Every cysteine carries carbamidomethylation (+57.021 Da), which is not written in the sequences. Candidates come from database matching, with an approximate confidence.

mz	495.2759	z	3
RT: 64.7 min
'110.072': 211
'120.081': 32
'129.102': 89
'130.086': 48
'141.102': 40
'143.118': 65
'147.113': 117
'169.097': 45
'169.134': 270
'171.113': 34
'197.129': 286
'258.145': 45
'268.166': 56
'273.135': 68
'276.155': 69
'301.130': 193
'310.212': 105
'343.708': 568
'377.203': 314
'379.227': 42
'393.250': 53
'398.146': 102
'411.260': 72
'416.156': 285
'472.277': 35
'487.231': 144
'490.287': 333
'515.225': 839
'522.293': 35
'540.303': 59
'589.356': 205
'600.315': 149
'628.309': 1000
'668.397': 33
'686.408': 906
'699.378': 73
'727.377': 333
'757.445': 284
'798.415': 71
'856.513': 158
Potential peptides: {"HYDVIVAPVITEK": "99%"}
Modifications: none; Formula: C69H110N16O20; Precursor mass error: -1.6 ppm; Matched intensity: 98%; Backbone bonds with an ion: 11 of 12; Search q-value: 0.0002; Neutral mass: 1482.806 Da
Labelled peaks:
imm(H): 110.072
y1-H2O: 129.102
y1-NH3: 130.086
int. AP-CO: 141.102
int. VA-CO: 143.118
y1: 147.113
int. AP: 169.097
int. PV-CO: 169.134
int. VA: 171.113
int. PV: 197.129
y2-H2O: 258.145
int. VAP: 268.166
a2: 273.135
y2: 276.155
b2: 301.130
int. PVI: 310.212
y6^2: 343.708
y3: 377.203
y7^2: 379.227
b3-H2O: 398.146
int. PVIT: 411.260
b3: 416.156
y4-H2O: 472.277
a4: 487.231
y4: 490.287
b4: 515.225
int. PVITE: 540.303
y5: 589.356
a5: 600.315
b5: 628.309
y6-H2O: 668.397
y6: 686.408
a6: 699.378
b6: 727.377
y7: 757.445
b7: 798.415
y8: 856.513

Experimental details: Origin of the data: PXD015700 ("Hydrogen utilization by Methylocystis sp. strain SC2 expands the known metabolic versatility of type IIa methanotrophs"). The sample under study is from Methylocystis hydrogenophila. Recorded for this sample: strain: SC2; material: cells. Proteolytic enzyme: trypsin. Measured on Q Exactive.